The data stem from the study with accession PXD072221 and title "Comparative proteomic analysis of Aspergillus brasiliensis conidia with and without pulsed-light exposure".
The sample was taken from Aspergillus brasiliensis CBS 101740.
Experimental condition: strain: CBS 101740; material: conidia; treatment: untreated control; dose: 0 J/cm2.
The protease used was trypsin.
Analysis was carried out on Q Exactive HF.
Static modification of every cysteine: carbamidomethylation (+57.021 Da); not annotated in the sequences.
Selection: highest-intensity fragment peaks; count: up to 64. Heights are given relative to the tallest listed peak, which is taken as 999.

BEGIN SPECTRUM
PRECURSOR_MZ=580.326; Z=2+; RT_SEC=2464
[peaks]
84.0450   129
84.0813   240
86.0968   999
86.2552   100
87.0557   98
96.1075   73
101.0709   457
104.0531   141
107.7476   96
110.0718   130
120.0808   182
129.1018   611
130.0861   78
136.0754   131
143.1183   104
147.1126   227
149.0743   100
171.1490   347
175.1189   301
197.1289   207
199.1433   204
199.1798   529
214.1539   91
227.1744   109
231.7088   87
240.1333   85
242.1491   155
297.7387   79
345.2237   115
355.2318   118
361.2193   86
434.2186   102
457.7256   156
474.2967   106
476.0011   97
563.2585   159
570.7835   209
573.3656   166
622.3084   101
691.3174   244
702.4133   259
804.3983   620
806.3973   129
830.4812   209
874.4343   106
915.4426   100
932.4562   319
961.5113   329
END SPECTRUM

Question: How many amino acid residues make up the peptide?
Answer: Number of residues: 10.

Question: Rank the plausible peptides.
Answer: VVMQEVIVSR (near certain, 99%)

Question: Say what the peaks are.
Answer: imm L/I = 86.0968; imm Q = 101.0709; a2 = 171.1490; y8 = 961.5113; y1 = 175.1189; y6 = 702.4133; y7 = 830.4812; b2 = 199.1433; y5 = 573.3656; imm M = 104.0531; imm E-H2O = 84.0450; y4 = 474.2967; y3 = 361.2193

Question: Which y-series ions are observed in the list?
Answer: y1, y3, y4, y5, y6, y7 and y8.

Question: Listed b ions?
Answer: b2.